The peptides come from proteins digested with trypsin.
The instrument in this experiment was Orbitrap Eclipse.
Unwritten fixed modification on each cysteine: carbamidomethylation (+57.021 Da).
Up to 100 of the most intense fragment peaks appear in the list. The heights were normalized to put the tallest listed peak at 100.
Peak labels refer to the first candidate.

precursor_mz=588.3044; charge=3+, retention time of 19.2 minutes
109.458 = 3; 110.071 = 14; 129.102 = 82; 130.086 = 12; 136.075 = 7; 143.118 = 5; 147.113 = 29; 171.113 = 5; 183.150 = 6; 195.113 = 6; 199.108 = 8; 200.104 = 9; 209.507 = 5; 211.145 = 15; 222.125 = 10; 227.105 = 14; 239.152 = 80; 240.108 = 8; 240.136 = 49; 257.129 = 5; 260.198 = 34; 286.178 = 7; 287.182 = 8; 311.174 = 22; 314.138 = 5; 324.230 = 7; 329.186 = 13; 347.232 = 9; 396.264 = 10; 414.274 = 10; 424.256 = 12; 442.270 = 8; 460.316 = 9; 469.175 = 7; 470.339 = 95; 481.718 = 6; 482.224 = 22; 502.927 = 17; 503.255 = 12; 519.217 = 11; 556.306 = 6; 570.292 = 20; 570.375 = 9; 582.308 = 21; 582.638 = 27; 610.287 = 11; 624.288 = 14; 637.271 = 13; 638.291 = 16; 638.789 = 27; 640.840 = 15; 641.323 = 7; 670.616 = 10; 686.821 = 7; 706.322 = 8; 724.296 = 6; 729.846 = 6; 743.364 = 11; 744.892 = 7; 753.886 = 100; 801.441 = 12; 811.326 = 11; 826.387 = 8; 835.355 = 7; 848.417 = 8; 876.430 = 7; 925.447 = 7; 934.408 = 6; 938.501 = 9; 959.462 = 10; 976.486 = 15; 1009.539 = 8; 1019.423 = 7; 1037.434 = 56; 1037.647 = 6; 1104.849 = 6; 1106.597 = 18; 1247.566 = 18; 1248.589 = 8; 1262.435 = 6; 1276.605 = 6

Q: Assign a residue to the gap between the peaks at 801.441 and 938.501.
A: Measured gap 137.060 versus residue mass 137.059: a match to histidine (H).

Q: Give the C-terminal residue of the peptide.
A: Lysine, i.e. K.

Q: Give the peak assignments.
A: [(147.113, "y_1 +K"), (260.198, "y_2 +I"), (470.339, "y_4 +PL"), (801.441, "y_7 +ESD"), (938.501, "y_8 +H"), (1009.539, "y_9 +A"), (1106.597, "y_10 +P"), (640.840, "y_12^2 +SS"), (753.886, "y_14^2 +PE"), (502.927, "y_14^3"), (570.292, "b_5"), (129.102, "y_1-H2O"), (130.086, "y_1-NH3"), (239.152, "b_2-H2O"), (240.136, "b_2-NH3"), (638.291, "b_12-H2O^2"), (638.789, "b_12-NH3^2"), (686.821, "b_13-H2O^2"), (743.364, "b_14-H2O^2"), (582.308, "precursor-H2O^3"), (582.638, "precursor-NH3^3"), (183.150, "PL-CO internal"), (199.108, "PE-CO internal"), (211.145, "PL internal"), (227.105, "PE internal"), (314.138, "PES internal"), (324.230, "PLI internal"), (469.175, "HESD internal"), (110.071, "imm. H")]

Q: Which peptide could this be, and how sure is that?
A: QKPESSPAHESDPLIK (confidence 0.99)